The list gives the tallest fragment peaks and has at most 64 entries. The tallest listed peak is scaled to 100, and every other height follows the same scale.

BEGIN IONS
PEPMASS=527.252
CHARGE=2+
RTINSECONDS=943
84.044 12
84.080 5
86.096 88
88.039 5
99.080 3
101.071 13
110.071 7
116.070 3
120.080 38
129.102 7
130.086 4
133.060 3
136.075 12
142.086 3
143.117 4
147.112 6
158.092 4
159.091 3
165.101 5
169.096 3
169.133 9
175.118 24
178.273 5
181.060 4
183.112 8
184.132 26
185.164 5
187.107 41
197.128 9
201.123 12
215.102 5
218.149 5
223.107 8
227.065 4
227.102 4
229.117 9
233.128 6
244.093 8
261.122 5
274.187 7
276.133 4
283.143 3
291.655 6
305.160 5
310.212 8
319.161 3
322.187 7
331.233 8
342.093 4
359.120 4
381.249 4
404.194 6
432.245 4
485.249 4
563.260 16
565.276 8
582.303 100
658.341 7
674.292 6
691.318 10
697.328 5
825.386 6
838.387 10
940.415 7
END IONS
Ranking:
1. IDQDPYFR 99%
Formula: C48H68N12O15 | Explained intensity: 59% | Backbone bonds with an ion: 7 of 7 | Protein: Tryptophan--tRNA ligase, cytoplasmic (WARS1, P23381) | Residues: 311-318 | Organism: Homo sapiens | Observed mass: 1052.489 Da | Peptide ends: one end was not made by the enzyme
Explained peaks: 582.303 (y4), 86.096 (immonium L/I), 120.080 (immonium F), 175.118 (y1), 101.071 (immonium Q), 201.123 (a2), 136.075 (immonium Y), 84.044 (immonium Q-NH3), 229.117 (b2), 565.276 (y4-NH3), 244.093 (internal DQ), 940.415 (y7), 322.187 (y2), 404.194 (y6-H2O++), 233.128 (internal PY-CO), 825.386 (y6), 291.655 (y4++), 261.122 (internal PY), 88.039 (immonium D), 697.328 (y5), 305.160 (y2-NH3), 359.120 (internal DQD), 485.249 (y3), 158.092 (y1-NH3), 283.143 (y4-NH3++)

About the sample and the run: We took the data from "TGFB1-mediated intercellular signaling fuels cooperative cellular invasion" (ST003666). organism=Homo sapiens. Experimental condition: material: conditioned medium; strain: follower subpopulation. The proteins had been digested by trypsin. Instrument used: Thermo Orbitrap Fusion Lumos Tribrid. Fragmentation used: HCD.